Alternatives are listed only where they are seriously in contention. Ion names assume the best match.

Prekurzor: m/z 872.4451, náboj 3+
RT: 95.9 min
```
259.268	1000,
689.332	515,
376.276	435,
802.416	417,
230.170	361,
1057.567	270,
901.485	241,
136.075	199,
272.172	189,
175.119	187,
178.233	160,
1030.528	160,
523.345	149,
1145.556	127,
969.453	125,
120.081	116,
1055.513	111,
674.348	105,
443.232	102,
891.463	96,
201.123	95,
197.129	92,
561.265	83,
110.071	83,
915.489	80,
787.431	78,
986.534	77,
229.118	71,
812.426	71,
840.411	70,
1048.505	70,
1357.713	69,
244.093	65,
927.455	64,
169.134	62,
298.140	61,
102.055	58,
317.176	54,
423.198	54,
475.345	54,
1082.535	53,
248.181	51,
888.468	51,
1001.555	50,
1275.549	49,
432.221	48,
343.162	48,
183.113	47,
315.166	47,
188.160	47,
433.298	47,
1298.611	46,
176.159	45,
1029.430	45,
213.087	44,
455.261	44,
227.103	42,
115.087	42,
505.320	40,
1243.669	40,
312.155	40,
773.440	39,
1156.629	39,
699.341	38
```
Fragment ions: b4+ 689.332; b5+ 802.416; intact tag 230.170; y9+ 1057.567; b6+ 901.485; y1+ 175.119; b7+ 1030.528; b8+ 1145.556; y5+ 674.348; y4+ 561.265; y7+ 915.489; y6+ 787.431; y8+ 986.534; y12+ 1357.713; immonium E 102.055; y3+ 432.221; int DLN 343.162; int LNS 315.166; y11+ 1243.669; y10+ 1156.629
Best match: [TMT6plex]-SEQDIVEDLNSVAAQLIEQER (prob. 90%)
Modified residues: a TMT 6/10/11-plex tag on the N-terminus
Formula: C107[13C]4H184N29[15N]O42
Monoisotopic mass: 2614.3289 Da
Mass error: -5.9 ppm
Explained intensity: 40%
Protein: Protein-arginine kinase (mcsB, P37570)
Residues: 232-252
Protein's organism: Bacillus subtilis
Order not shown by the fragments: S1-D4, Q19-E20

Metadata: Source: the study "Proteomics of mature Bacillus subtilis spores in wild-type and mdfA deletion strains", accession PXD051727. The sample originates from Bacillus subtilis PY79. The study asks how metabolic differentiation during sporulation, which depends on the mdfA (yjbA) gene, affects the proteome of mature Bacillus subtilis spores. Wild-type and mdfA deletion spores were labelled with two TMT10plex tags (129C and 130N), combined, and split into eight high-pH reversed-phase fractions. Sample details: strain: PY79; material: mature spores; extract: high pH reversed-phase peptide fraction; fraction: 2. Enzyme used for proteolysis: trypsin. Analysis was carried out on Orbitrap Fusion.